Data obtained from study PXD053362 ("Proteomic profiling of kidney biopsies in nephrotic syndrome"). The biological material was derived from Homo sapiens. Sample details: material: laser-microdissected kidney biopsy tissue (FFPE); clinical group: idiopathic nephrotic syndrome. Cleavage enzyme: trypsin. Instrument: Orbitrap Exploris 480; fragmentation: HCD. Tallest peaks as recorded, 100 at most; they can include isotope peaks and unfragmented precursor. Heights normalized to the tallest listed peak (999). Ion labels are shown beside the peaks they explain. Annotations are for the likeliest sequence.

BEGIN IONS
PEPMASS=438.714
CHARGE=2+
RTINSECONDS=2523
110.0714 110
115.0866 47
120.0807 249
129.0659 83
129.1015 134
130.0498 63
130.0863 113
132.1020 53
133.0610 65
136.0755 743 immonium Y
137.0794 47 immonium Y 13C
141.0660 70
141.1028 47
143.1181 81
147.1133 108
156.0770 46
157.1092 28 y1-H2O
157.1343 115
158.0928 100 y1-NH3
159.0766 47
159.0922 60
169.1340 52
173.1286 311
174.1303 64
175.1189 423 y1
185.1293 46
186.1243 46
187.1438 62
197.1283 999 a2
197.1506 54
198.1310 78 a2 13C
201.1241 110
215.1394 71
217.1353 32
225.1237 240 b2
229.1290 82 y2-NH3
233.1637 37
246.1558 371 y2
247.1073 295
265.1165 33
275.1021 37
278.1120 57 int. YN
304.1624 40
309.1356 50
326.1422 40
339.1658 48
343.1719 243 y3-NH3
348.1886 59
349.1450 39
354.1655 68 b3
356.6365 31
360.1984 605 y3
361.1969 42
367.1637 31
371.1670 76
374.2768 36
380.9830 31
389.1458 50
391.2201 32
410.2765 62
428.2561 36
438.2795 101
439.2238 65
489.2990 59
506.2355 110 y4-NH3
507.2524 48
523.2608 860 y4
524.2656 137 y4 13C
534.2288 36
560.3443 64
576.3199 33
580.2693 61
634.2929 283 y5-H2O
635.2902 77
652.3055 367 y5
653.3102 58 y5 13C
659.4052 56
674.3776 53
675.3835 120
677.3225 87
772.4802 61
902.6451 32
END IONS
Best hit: [-17.0265]-QLEYNAR
P(correct): 0.99
Mods: cyclisation to pyroglutamate on the N-terminus
Chemical formula: C38H57N11O13
Intensity explained: 57%
Bonds covered: 5 of 6
Observed mass: 875.413 Da
Stretches of unproven order: Q1-L2